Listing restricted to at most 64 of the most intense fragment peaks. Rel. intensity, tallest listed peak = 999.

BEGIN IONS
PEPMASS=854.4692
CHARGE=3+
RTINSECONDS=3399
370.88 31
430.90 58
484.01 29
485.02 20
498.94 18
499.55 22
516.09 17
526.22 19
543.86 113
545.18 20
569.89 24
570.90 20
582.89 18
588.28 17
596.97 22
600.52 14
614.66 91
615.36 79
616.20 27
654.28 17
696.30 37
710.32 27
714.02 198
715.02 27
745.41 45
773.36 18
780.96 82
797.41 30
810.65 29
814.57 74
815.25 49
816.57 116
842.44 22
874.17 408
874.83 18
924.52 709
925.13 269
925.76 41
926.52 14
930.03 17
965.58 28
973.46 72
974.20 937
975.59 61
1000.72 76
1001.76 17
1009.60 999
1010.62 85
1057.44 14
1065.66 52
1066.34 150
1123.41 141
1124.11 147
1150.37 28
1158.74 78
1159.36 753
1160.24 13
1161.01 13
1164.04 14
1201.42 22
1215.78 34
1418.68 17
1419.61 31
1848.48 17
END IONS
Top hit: MLADLAVTDAAAFTAVAEQAKAALAK
Conf.: very high, 99%
Also possible: nothing close
Chemical formula: C113H189N29O36S
Calculated monoisotopic mass: 2560.3571 Da
Error: +11.2 ppm
Bonds covered: 11 of 25
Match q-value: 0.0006
Protein match: Large ribosomal subunit protein bL20 (rplT, A0A2T5IQY7)
Protein positions: 94-119
Taxon: Trichococcus patagoniensis
Observed mass: 2560.386 Da
Residues the ladder does not order: D9-A10, F13-K26
Peak assignments:
b4	430.90
b5	543.86
b6-H2O	596.97
b6	615.36
b6 isotope	616.20
b7	714.02
b7 isotope	715.02
y15++	745.41
y16++	780.96
y25+++	810.65
b8	815.25
y17++ or b17++	816.57
y18++	874.17
y19++	924.52
y20++	974.20
y21++	1009.60
y22++	1066.34
y23++	1123.41
y24++	1159.36
y25++	1215.78
y14	1418.68

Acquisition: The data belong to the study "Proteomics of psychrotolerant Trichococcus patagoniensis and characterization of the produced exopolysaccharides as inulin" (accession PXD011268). Organism(s): Trichococcus patagoniensis. Cells lysed by French press; 40 µg protein run briefly on SDS gel, Coomassie stained, reduced and carbamidomethylated, cut into 4 slices, in-gel trypsin digestion; nanoLC–LTQ-Orbitrap XL MS/MS. Recorded for this sample: strain: DSM 18806T; material: cells; treatment: growth at 0 °C; extract: French press lysate, in-gel tryptic digest; fraction: gel slice d. The sample was digested using trypsin. Fragmentation technique: CID. Fragments were measured at unit resolution, so match them within 0.5 m/z.